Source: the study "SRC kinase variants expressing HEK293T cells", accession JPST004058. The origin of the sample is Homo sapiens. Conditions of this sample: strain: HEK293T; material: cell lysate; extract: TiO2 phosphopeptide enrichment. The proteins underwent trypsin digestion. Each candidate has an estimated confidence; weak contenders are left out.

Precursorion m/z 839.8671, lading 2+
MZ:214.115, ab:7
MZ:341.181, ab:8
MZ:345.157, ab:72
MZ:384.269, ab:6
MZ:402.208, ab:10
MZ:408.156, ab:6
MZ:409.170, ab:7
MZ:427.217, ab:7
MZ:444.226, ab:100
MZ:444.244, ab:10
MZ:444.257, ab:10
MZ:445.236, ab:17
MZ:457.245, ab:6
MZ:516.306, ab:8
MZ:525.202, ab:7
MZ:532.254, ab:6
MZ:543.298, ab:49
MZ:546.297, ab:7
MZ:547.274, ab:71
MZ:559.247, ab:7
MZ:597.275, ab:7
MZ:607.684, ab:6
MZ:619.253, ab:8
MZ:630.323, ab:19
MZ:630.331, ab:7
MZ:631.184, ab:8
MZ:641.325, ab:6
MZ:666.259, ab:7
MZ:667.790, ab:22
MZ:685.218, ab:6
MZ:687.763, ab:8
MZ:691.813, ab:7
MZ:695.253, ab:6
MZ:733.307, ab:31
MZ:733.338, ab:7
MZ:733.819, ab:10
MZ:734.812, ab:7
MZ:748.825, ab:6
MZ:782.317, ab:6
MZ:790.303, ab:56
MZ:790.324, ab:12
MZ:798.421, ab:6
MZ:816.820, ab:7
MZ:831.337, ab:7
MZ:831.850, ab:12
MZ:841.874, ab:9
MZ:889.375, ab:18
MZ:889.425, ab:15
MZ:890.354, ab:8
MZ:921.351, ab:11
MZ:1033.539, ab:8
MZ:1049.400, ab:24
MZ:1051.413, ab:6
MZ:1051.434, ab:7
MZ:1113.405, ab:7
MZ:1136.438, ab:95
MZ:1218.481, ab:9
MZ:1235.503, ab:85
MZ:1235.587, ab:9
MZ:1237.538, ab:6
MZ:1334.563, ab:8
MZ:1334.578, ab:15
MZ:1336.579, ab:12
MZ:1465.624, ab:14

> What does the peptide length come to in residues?
It has 14 residues.

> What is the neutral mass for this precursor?
It is 1677.720 Da, since (m/z − 1.00728) × 2 gives that value.

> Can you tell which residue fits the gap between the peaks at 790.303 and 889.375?
The observed gap, 99.072, agrees with the residue mass of valine (V), 99.068.

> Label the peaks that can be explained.
b4 444.23
y9 1136.44
y10 1235.50
b3 345.16
y5 547.27
y6 790.30
b5 543.30
y12^2+ 733.31
y8 1049.40
y11^2+ 667.79
y7 889.38
b8 889.43
y12 1465.62
y10-NH3 1218.48
y11 1334.56
b6 630.33
b2 214.12
y8^2+ 525.20
p-NH3^2+ 831.34

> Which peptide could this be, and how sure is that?
NVMVVSC(+57.02)VY(+79.97)PSSEK
Chance of being right: 99%

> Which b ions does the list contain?
b2, b3, b4, b5, b6 and b8.

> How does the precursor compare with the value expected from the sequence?
The expected m/z is 839.8644, making the error +3.2 ppm.